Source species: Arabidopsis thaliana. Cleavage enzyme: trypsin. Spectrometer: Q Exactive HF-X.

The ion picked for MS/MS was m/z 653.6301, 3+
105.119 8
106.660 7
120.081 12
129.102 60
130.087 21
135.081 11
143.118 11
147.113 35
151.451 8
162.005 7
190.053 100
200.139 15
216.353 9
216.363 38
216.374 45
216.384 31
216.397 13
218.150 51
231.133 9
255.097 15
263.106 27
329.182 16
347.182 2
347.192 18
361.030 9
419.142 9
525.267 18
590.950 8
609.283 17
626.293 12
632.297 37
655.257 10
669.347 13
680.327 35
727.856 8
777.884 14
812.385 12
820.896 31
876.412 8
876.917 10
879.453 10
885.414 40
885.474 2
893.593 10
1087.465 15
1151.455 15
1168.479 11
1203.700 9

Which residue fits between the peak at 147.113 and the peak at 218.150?
They sit 71.037 apart, and that matches alanine (A) (residue mass 71.037).

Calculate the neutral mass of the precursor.
Computed: 1957.868 Da. Method: (m/z − 1.00728) × 3.

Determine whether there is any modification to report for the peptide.
Yes. To be listed: acetylation on the N-terminus and oxidation on M1.

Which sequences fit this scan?
[+42.0106]-M[+15.9949]ESTDRSSQAKAFDEAK [0.99]

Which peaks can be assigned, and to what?
imm(F) (120.081); y1-H2O (129.102); y1-NH3 (130.087); y1 (147.113); b1 (190.053); y2-H2O (200.139); y2 (218.150); b2-CH4SO (255.097); y3-H2O (329.182); y3 (347.192); y5 (609.283); precursor-CH4SO+++ (632.297); y12++ (669.347); y6 (680.327); y15-NH3++ (812.385); y15++ (820.896); y16-H2O++ (876.412); y16-NH3++ (876.917); y8 (879.453); y16++ (885.414); b10-CH4SO (1087.465); b10 (1151.455)

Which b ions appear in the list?
b1 and b10.

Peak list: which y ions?
y1, y2, y3, y5, y6, y8, y12, y15 and y16.

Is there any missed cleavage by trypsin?
2 found, after R6 and K11.